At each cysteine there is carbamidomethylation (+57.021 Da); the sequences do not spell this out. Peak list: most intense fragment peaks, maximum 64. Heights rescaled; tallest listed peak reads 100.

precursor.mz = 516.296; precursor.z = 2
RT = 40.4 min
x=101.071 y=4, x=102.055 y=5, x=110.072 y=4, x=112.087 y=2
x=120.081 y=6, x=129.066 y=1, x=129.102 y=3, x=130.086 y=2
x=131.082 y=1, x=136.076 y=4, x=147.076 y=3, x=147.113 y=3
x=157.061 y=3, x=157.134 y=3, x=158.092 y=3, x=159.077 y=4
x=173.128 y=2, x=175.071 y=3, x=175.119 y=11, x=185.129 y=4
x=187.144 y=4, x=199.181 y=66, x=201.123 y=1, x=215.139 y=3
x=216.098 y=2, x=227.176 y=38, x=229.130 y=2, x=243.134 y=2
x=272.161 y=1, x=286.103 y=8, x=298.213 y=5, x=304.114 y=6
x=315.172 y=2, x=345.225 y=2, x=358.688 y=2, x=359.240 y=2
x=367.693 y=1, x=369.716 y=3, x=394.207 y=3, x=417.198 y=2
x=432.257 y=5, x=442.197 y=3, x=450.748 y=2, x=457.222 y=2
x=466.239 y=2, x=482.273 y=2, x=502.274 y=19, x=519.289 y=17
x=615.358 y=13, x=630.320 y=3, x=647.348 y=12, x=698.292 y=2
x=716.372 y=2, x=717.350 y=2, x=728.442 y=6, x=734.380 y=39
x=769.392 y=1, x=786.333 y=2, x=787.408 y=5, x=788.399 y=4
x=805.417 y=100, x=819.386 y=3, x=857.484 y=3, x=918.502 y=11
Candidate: LLASQSSGLR
Reliability: very strong, 99%
Molecular formula: C43H78N14O15
Share of listed intensity explained: 72%
Source protein: Ankyrin repeat domain-containing protein 35 (ANKRD35, Q8N283)
Location: 693-702
Measured neutral mass: 1030.577 Da
Assignments:
x=101.071 y=4 Imm-Q, x=102.055 y=5 unknown, x=110.072 y=4 unknown, x=112.087 y=2 Imm-R-NH3
x=120.081 y=6 unknown, x=129.066 y=1 unknown, x=129.102 y=3 unknown, x=130.086 y=2 unknown
x=131.082 y=1 int. AS-CO, x=136.076 y=4 unknown, x=147.076 y=3 unknown, x=147.113 y=3 unknown
x=157.061 y=3 unknown, x=157.134 y=3 int. LA-CO, x=158.092 y=3 y1-NH3, x=159.077 y=4 int. AS
x=173.128 y=2 unknown, x=175.071 y=3 unknown, x=175.119 y=11 y1, x=185.129 y=4 int. LA
x=187.144 y=4 unknown, x=199.181 y=66 a2, x=201.123 y=1 unknown, x=215.139 y=3 unknown
x=216.098 y=2 int. SQ, x=227.176 y=38 b2, x=229.130 y=2 unknown, x=243.134 y=2 unknown
x=272.161 y=1 int. LAS, x=286.103 y=8 unknown, x=298.213 y=5 b3, x=304.114 y=6 unknown
x=315.172 y=2 y6-H2O 2+, x=345.225 y=2 y3, x=358.688 y=2 y7-H2O 2+, x=359.240 y=2 unknown
x=367.693 y=1 y7 2+, x=369.716 y=3 unknown, x=394.207 y=3 y8-H2O 2+, x=417.198 y=2 unknown
x=432.257 y=5 y4, x=442.197 y=3 unknown, x=450.748 y=2 y9-H2O 2+, x=457.222 y=2 unknown
x=466.239 y=2 unknown, x=482.273 y=2 unknown, x=502.274 y=19 unknown, x=519.289 y=17 y5
x=615.358 y=13 unknown, x=630.320 y=3 y6-NH3, x=647.348 y=12 y6, x=698.292 y=2 unknown
x=716.372 y=2 y7-H2O, x=717.350 y=2 y7-NH3, x=728.442 y=6 unknown, x=734.380 y=39 y7
x=769.392 y=1 unknown, x=786.333 y=2 unknown, x=787.408 y=5 y8-H2O, x=788.399 y=4 unknown
x=805.417 y=100 y8, x=819.386 y=3 unknown, x=857.484 y=3 unknown, x=918.502 y=11 y9
Probable second peptide in the scan: SSELLGQAAR (2+), giving b2 175.07, b3 304.11, b4 417.20, y5 502.27, y6 615.36, y7 728.44, y8 857.48

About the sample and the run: Organism: Homo sapiens. Recorded for this sample: material: saliva; clinical group: healthy; fraction: 7. Digestion was done with trypsin. Fragmentation: HCD.